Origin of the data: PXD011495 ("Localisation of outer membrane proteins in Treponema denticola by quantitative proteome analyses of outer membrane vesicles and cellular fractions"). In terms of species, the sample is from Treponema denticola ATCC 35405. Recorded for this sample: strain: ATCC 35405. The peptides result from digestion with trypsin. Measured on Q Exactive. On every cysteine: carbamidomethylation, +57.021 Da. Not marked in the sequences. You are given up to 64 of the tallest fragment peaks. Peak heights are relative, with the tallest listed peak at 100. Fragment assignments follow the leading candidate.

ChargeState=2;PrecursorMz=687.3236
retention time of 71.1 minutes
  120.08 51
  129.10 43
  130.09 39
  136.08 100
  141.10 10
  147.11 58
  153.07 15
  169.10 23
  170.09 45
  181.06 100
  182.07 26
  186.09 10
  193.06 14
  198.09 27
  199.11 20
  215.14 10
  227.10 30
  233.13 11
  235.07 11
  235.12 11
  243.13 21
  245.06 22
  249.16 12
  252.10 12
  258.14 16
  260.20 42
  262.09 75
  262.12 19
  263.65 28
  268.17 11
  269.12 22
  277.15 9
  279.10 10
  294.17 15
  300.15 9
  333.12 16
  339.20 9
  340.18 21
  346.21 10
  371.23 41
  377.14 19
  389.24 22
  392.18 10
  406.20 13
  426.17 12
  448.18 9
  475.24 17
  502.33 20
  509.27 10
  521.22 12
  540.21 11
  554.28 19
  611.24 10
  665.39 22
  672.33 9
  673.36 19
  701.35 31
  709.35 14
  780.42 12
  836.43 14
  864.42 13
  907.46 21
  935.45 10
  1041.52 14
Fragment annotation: 136.08 -> imm(Y), 262.09 -> b2+, 147.11 -> y1+, 120.08 -> imm(F), 129.10 -> y1-H2O+, 260.20 -> y2+, 371.23 -> y3-H2O+, 130.09 -> y1-NH3+, 198.09 -> b2-CH4SO+, 389.24 -> y3+, 269.12 -> b3-CH4SO+, 665.39 -> y5+, 245.06 -> b2-NH3+, 502.33 -> y4+, 377.14 -> internal NFD, 333.12 -> b3+, 1041.52 -> y8+, 406.20 -> internal YIE, 780.42 -> y6+, 426.17 -> internal FDY, 521.22 -> internal DYIE, 540.21 -> internal NFDY, 392.18 -> internal DYI, 448.18 -> internal ANFD
Top candidate: NM(+15.99)ANFDYIEIK (confidence 99%)
Mods: oxidation on M2
Elemental formula: C61H92N14O20S
Intensity explained: 50%
Bonds covered: 8 of 10
Apparently also in the isolation window: RHPYFYAPELLYYAQK/3 at m/z 687.02, with 294.17 -> b2+, 346.21 -> y3+, 509.27 -> y4+, 554.28 -> b4+, 672.33 -> y5+, 701.35 -> b5+, 864.42 -> b6+, 935.45 -> b7+